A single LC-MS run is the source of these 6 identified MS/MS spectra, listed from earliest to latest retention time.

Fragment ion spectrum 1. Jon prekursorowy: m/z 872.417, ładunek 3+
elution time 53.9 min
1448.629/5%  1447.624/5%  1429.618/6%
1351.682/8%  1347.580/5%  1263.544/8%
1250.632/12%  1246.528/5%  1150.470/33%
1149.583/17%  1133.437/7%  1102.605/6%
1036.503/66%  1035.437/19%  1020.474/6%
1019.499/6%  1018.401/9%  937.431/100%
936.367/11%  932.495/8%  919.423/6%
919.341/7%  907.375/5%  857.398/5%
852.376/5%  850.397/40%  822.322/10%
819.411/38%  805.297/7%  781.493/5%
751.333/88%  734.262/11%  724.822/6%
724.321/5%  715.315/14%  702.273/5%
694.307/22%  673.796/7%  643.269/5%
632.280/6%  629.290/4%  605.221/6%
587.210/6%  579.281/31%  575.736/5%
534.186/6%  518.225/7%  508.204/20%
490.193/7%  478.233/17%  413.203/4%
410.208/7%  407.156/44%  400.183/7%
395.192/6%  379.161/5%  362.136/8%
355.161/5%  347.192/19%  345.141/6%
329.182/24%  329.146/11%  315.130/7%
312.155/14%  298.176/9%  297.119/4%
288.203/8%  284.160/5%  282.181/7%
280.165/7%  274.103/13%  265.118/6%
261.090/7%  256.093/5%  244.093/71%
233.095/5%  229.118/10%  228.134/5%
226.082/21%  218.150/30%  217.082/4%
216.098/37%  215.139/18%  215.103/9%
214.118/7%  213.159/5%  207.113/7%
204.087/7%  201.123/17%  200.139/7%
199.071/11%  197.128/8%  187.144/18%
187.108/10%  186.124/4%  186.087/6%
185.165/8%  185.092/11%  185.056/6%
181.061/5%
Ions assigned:
218.15  y(2)
347.19  y(3)
478.23  y(4)
579.28  y(5)
694.31  y(6)
751.33  y(7)
850.40  y(8)
937.43  y(9)
1036.50  y(10)
1149.58  y(11)
1250.63  y(12)
1351.68  y(13)
244.09  b(2)
407.16  b(3)
508.20  b(4)
822.32  b(7)
936.37  b(8)
1035.44  b(9)
1150.47  b(10)
1263.54  b(11)
200.14  y(2)-H2O
201.12  y(2)-NH3
329.18  y(3)-H2O
919.42  y(9)-H2O
226.08  b(2)-H2O
490.19  b(4)-H2O
605.22  b(5)-NH3
734.26  b(6)-NH3
805.30  b(7)-NH3
919.34  b(8)-NH3
1133.44  b(10)-NH3
1246.53  b(11)-NH3
1347.58  b(12)-NH3
1447.62  b(13)-H2O
1448.63  b(13)-NH3
216.10  a(2)
379.16  a(3)
185.17  int. LV-CO
186.09  int. AN
186.12  int. NV-CO
187.11  int. VS
187.14  int. LT-CO
197.13  int. LT-H2O
199.07  int. DT-H2O
213.16  int. LV
214.12  int. NV
215.10  int. VD
215.14  int. LT
217.08  int. DT
229.12  int. DL
233.10  int. TM
256.09  int. GDT-H2O
261.09  int. ME
265.12  int. YT
274.10  int. GDT
297.12  int. NEA-H2O
315.13  int. NEA
329.15  int. NVD
345.14  int. TNE
362.14  int. TME
400.18  int. ANVD
Best candidate: NEYTNEANVDLTTLVSVGDTMEAK as its M+1 isotope
Certainty: confident, 99%
Formula: C109H176N28O44S | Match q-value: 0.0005 | Order not shown by the fragments: N1-E2, N5-A7, A23-K24

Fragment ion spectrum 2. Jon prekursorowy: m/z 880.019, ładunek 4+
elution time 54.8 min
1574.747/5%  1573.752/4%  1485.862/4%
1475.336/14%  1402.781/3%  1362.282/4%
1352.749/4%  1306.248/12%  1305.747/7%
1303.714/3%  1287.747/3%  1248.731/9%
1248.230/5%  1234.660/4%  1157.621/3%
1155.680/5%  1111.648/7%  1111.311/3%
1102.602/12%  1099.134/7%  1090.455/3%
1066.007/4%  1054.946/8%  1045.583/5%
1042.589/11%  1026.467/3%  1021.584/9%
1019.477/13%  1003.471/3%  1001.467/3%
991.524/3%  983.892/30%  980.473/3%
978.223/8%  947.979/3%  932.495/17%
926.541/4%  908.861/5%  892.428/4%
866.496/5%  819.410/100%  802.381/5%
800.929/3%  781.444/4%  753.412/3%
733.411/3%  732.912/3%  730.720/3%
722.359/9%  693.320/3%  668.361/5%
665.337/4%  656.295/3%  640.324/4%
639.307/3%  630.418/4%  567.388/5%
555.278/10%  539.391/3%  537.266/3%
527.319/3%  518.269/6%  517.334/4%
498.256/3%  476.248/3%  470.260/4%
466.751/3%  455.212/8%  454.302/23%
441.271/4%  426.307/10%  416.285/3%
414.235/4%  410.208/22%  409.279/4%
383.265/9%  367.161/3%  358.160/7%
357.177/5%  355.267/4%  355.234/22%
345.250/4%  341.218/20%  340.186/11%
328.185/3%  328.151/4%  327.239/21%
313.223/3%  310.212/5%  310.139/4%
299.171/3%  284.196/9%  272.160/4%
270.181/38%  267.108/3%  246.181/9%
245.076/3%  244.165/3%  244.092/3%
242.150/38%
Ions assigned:
246.18  y(2)
345.25  y(3)
416.29  y(4)
517.33  y(5)
630.42  y(6)
1287.75  y(13)
1485.86  y(15)
1042.59  y(21)++
1099.13  y(22)++
1155.68  y(23)++
1248.23  y(25)++
1305.75  y(26)++
1362.28  y(27)++
1475.34  y(29)++
983.89  y(29)+++
1111.31  y(33)+++
242.15  b(3)
355.23  b(4)
454.30  b(5)
567.39  b(6)
1021.58  b(10)
327.24  y(3)-H2O
426.31  a(5)
539.39  a(6)
270.18  int. GLV
272.16  int. TAV
284.20  int. IGL
310.21  int. VIP
340.19  int. IPE
355.27  int. KLI
357.18  int. TPTG
358.16  int. ELN[+0.9840]
383.27  int. IGLV
414.24  int. LN[+0.9840]GK
455.21  int. PELN[+0.9840]
1111.65  y(33)+++ 13C
1248.73  y(25)++ 13C
1306.25  y(26)++ 13C
Best candidate: AIGLVIPELN[+0.9840]GKLIGSAQRVPTPTGSTTILTAVVK as its M+1 isotope
Certainty: probable, 90%
Formula: C158H275N41O48 | Order not shown by the fragments: A1-I2, P7-E8, G11-K12, G15-V20, P21-T22, P23-I29, V34-K35

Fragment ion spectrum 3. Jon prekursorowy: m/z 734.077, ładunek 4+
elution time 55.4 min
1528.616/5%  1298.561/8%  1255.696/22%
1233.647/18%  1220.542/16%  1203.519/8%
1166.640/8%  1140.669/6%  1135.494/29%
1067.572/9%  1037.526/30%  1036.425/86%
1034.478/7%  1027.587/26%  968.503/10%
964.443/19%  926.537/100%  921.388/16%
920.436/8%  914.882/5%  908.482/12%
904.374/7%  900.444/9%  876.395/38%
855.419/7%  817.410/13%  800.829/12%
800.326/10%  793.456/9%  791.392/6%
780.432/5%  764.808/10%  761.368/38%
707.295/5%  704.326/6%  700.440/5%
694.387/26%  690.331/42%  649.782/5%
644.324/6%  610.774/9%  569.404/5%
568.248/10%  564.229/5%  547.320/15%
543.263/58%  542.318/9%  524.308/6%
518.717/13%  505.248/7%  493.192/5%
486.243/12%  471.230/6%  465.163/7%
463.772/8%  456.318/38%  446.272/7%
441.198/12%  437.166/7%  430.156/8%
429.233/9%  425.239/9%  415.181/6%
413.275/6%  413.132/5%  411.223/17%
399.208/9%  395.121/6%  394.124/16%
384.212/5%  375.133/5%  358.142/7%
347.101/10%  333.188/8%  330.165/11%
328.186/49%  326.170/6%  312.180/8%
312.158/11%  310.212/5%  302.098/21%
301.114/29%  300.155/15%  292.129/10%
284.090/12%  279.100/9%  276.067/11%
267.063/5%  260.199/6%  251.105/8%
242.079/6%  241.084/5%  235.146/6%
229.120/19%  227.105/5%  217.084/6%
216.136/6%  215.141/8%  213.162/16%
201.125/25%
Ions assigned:
312.18  y(2)
399.21  y(3)
486.24  y(4)
543.26  y(5)
690.33  y(6)
761.37  y(7)
876.40  y(8)
1036.43  y(9)
518.72  y(9)++
1135.49  y(10)
568.25  y(10)++
1298.56  y(11)
649.78  y(11)++
707.30  y(12)++
1528.62  y(13)
764.81  y(13)++
800.33  y(14)++
301.11  b(3)
430.16  b(4)
921.39  b(8)
1034.48  b(9)
1220.54  b(11)
610.77  b(11)++
284.09  b(3)-NH3
413.13  b(4)-NH3
904.37  b(8)-NH3
1203.52  b(11)-NH3
292.13  int. FGS
300.16  int. LAD
302.10  int. ADD
347.10  int. C[+57.0215]DA
375.13  int. VC[+57.0215]D
394.12  int. DDY
415.18  int. DLAD
465.16  int. ADDY
493.19  int. EEFS
800.83  y(14)++ 13C
Best candidate: NGEEFSKELADLADDYVC[+57.0215]DAFGSSHR as its M+1 isotope
Certainty: confident, 99%
Formula: C124H182N34O47S | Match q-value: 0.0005 | Order not shown by the fragments: N1-E3, F5-E8, A10-D11, H25-R26

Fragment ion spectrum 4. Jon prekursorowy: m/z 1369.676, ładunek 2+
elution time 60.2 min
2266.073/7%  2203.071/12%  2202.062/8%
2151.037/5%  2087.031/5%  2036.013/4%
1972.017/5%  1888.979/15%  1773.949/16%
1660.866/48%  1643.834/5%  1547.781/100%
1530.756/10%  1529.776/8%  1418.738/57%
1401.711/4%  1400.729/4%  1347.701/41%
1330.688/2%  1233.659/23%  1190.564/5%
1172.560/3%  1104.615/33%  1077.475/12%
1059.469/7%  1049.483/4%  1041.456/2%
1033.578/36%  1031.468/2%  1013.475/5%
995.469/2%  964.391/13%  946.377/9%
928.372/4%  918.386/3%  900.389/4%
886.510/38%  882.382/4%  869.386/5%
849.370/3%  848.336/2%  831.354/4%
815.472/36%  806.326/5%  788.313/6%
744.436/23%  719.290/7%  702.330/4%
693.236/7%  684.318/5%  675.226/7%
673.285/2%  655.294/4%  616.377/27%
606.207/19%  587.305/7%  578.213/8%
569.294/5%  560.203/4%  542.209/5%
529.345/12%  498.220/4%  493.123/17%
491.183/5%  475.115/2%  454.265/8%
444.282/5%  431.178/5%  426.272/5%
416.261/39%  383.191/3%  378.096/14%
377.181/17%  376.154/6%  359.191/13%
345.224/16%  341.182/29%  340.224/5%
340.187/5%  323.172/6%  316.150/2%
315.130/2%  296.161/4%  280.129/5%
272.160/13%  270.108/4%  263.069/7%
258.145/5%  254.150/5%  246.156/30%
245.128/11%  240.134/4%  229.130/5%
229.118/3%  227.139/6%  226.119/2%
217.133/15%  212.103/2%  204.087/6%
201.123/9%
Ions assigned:
246.16  y(2)
345.22  y(3)
416.26  y(4)
529.35  y(5)
616.38  y(6)
744.44  y(7)
815.47  y(8)
886.51  y(9)
1033.58  y(10)
1104.62  y(11)
1233.66  y(12)
1347.70  y(13)
1418.74  y(14)
1547.78  y(15)
1660.87  y(16)
1773.95  y(17)
1888.98  y(18)
2036.01  y(19)
2151.04  y(20)
2266.07  y(21)
272.16  b(3)
359.19  b(4)
587.31  b(6)
702.33  b(7)
849.37  b(8)
964.39  b(9)
1077.48  b(10)
1190.56  b(11)
229.13  y(2)-NH3
1400.73  y(14)-H2O
1401.71  y(14)-NH3
1529.78  y(15)-H2O
1530.76  y(15)-NH3
1643.83  y(16)-NH3
1972.02  y(19)-CH4SO
2087.03  y(20)-CH4SO
2202.06  y(21)-CH4SO
254.15  b(3)-H2O
341.18  b(4)-H2O
454.27  b(5)-H2O
569.29  b(6)-H2O
684.32  b(7)-H2O
831.35  b(8)-H2O
900.39  b(9)-CH4SO
946.38  b(9)-H2O
1013.48  b(10)-CH4SO
1059.47  b(10)-H2O
1172.56  b(11)-H2O
1049.48  a(10)
201.12  int. LS
229.12  int. ID
240.13  int. GLS-H2O
258.15  int. GLS
263.07  int. DM[+15.9949]
315.13  int. EAN
316.15  int. SID
376.15  int. M[+15.9949]DL
378.10  int. DDM[+15.9949]
431.18  int. SIDD
491.18  int. IDDM[+15.9949]
493.12  int. DDM[+15.9949]D
2203.07  y(21)-CH4SO 13C
Best candidate: TGLSIDDM[+15.9949]DLIEANEAFAAQSIAVAR as its M+1 isotope
Certainty: confident, 99%
Formula: C116H189N31O43S | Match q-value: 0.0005 | Order not shown by the fragments: T1-L3, A25-R26

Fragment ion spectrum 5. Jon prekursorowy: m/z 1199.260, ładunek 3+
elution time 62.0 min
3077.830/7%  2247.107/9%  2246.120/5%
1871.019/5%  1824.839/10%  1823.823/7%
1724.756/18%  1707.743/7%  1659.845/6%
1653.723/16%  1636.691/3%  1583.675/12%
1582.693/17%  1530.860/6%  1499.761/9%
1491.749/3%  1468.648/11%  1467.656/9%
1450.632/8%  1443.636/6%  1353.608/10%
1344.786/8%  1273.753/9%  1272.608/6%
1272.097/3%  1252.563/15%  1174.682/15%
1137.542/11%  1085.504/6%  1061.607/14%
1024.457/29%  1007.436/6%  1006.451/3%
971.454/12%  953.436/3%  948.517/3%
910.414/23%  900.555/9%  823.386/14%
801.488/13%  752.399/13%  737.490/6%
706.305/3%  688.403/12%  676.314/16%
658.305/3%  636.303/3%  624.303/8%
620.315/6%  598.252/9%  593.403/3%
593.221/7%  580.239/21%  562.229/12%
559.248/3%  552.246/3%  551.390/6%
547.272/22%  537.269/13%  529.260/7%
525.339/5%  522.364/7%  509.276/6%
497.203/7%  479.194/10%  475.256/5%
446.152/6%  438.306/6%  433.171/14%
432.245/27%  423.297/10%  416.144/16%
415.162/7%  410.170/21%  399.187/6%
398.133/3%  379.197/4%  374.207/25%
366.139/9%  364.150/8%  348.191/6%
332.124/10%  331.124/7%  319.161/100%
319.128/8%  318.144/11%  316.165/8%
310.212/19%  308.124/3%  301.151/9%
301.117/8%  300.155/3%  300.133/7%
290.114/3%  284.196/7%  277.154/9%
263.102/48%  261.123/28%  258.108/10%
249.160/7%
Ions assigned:
319.16  y(3)
432.25  y(4)
547.27  y(5)
676.31  y(6)
823.39  y(7)
910.41  y(8)
1024.46  y(9)
1137.54  y(10)
1252.56  y(11)
1353.61  y(12)
1467.66  y(13)
1582.69  y(14)
1653.72  y(15)
1724.76  y(16)
1823.82  y(17)
2246.12  y(21)
263.10  b(2)
410.17  b(3)
497.20  b(4)
598.25  b(5)
971.45  b(8)
301.15  y(3)-H2O
529.26  y(5)-H2O
658.31  y(6)-H2O
1006.45  y(9)-H2O
1007.44  y(9)-NH3
1450.63  y(13)-NH3
1636.69  y(15)-NH3
1707.74  y(16)-NH3
479.19  b(4)-H2O
580.24  b(5)-H2O
953.44  b(8)-H2O
249.16  int. YI-CO
258.11  int. AAD
261.12  int. PY
277.15  int. YI
284.20  int. IVA
310.21  int. PVL
331.12  int. DNT
364.15  int. SFE
374.21  int. PYI
379.20  int. YSK
423.30  int. PVLI
438.31  int. KPVL
446.15  int. DNTD
475.26  int. TPYI
522.36  int. PVLIV
537.27  int. PYIY
593.40  int. PVLIVA
624.30  int. PYIYS
752.40  int. PYIYSK
1468.65  y(13) 13C
1824.84  y(17) 13C
2247.11  y(21) 13C
Best candidate: FDFSTPYIYSKPVLIVAADNTDINSFEDIN[+0.9840]GK as its M+1 isotope
Certainty: probable, 90%
Formula: C165H244N36O54 | Order not shown by the fragments: F1-D2, P6-I8, Y9-K11, P12-I15, N30-K32

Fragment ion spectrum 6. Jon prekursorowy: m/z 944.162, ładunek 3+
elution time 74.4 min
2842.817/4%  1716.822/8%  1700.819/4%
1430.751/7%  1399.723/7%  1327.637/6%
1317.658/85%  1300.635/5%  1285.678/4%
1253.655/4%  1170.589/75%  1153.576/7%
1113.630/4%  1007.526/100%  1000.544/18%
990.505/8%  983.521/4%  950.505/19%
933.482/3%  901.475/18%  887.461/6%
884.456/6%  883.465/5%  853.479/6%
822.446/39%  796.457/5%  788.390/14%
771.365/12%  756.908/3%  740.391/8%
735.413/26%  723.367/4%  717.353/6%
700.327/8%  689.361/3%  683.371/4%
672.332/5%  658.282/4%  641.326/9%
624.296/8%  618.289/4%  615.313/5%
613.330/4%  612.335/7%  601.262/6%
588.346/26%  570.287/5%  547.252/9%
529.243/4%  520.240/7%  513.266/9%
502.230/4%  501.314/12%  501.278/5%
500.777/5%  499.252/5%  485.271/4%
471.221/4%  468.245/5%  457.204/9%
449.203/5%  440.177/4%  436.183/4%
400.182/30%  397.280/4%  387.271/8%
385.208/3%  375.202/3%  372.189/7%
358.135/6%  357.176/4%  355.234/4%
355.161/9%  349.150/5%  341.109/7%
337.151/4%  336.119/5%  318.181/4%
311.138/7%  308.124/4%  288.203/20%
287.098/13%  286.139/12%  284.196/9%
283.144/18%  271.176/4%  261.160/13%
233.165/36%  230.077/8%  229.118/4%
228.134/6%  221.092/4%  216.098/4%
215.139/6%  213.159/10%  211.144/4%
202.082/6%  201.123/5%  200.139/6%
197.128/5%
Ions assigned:
288.20  y(2)
387.27  y(3)
501.31  y(4)
588.35  y(5)
735.41  y(6)
822.45  y(7)
950.51  y(8)
1007.53  y(9)
1170.59  y(10)
1317.66  y(11)
1430.75  y(12)
1716.82  y(15)
261.16  b(2)
318.18  b(3)
547.25  b(5)
618.29  b(6)
717.35  b(7)
788.39  b(8)
901.48  b(9)
1000.54  b(10)
1113.63  b(11)
1285.68  b(13)
1399.72  b(14)
271.18  y(2)-NH3
933.48  y(8)-NH3
990.51  y(9)-NH3
1300.64  y(11)-NH3
529.24  b(5)-H2O
601.26  b(6)-NH3
700.33  b(7)-NH3
771.37  b(8)-NH3
883.47  b(9)-H2O
884.46  b(9)-NH3
983.52  b(10)-NH3
233.17  a(2)
689.36  a(7)
200.14  int. NI-CO
202.08  int. SN
213.16  int. LV
216.10  int. QS
221.09  int. YG
228.13  int. NI
230.08  int. ND
283.14  int. FY-CO
284.20  int. VAL
286.14  int. DAV
287.10  int. GND
311.14  int. FY
349.15  int. YGQ
355.23  int. AVAL
357.18  int. DAVA
358.14  int. GNDA
375.20  int. NIF
385.21  int. VLGD
397.28  int. ALVL
400.18  int. IGND
436.18  int. YGQS
Best candidate: FIGNDAVALVLGDNIFYGQSFSNVLR as its M+1 isotope
Certainty: confident, 99%
Formula: C130H197N33O38 | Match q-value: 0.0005 | Order not shown by the fragments: F1-I2, N4-D5, G12-D13, L25-R26

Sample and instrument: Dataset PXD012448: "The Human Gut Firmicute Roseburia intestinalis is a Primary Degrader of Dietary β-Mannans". Derived from Roseburia intestinalis L1-82. The study asks how the gut Firmicute Roseburia intestinalis degrades dietary β-mannans. Cultures grown on YCFA with glucose or acetylated galactoglucomannan (AcGGM) as sole carbon source were compared by label-free proteomics of gel-fractionated proteins. Experimental condition: strain: L1-82; genome: PRJNA30005; medium: YCFA with 0.5% glucose; time: mid-exponential phase. The digesting enzyme was trypsin. Acquisition details: instrument Q Exactive, fragmentation HCD.